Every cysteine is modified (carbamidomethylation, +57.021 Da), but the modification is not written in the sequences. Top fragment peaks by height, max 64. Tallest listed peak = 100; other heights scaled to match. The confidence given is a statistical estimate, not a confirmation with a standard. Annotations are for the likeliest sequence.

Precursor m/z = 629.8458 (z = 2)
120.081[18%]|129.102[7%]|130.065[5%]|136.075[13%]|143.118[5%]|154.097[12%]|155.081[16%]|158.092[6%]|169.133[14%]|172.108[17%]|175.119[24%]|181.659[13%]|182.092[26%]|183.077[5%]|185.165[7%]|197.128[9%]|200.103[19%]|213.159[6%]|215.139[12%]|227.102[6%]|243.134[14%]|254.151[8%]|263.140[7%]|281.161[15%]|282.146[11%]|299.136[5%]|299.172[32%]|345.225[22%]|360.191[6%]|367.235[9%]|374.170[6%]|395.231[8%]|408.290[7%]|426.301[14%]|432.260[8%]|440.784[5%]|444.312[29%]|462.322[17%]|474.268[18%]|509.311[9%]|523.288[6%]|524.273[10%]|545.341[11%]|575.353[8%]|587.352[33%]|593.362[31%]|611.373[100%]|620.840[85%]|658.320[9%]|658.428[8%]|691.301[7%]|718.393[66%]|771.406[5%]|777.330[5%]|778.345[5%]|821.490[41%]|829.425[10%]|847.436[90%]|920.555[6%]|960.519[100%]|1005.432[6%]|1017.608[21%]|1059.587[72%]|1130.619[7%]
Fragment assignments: 175.119 y1, 345.225 y3, 474.268 y4, 587.352 y5, 718.393 y6, 847.436 y7, 960.519 y8, 1059.587 y9, 1130.619 y10, 200.103 b2, 299.172 b3, 158.092 y1-17, 829.425 y7-18, 182.092 b2-18, 183.077 b2-17, 281.161 b3-18, 282.146 b3-17, 395.231 b4-17, 523.288 b5-18, 524.273 b5-17, 172.108 a2, 620.840 precursor-18^2, 185.165 int VL-28, 213.159 int VL, 215.139 int LE-28, 243.134 int LE
ID: QAVLEMLEGIR (99%)
Theoretical neutral mass: 1257.6751 Da
Error: +1.5 ppm
Share of listed intensity explained: 58%
Bond coverage: 9 of 10
Protein: Citrate synthase 1 (gltA2, P9WPD5)
Measured neutral mass: 1257.677 Da
Residues the ladder does not order: G9-I10

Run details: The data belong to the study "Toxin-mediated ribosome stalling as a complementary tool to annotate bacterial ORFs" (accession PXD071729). The sample was taken from Mycobacterium tuberculosis H37Rv. Digestion of the proteins employed trypsin. The spectra were recorded on Orbitrap Eclipse.